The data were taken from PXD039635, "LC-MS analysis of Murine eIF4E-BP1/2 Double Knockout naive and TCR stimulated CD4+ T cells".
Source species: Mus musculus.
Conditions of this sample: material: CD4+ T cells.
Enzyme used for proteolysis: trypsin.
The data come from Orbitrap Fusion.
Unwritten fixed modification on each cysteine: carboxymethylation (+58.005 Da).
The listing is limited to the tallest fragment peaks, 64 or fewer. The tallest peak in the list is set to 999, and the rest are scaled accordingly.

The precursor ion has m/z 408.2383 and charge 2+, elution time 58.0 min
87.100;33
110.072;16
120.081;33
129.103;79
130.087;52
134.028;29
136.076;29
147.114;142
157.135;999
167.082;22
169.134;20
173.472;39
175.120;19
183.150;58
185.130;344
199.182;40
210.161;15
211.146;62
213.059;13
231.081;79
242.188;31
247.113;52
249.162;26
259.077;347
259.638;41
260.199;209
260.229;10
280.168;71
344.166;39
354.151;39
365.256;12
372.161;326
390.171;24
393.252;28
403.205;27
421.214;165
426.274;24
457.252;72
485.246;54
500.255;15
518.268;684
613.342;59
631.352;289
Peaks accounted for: y1 147.114, y2 260.199, y3 421.214, y4 518.268, y4++ 259.638, y5 631.352, b2 185.130, y1-H2O 129.103, y1-NH3 130.087, y2-H2O 242.188, y3-H2O 403.205, y4-H2O 500.255, a2 157.135, int(LP-CO) 183.150, int(LP) 211.146, int(PC-CO) 231.081, int(PC) 259.077, int(LPC) 372.161, int(ILPC) 485.246
Shortlist:
1) AILPCIK (about even, 50%)
2) AIIPCIK (about even, 50%)
These differ only by I and L, which have the same mass.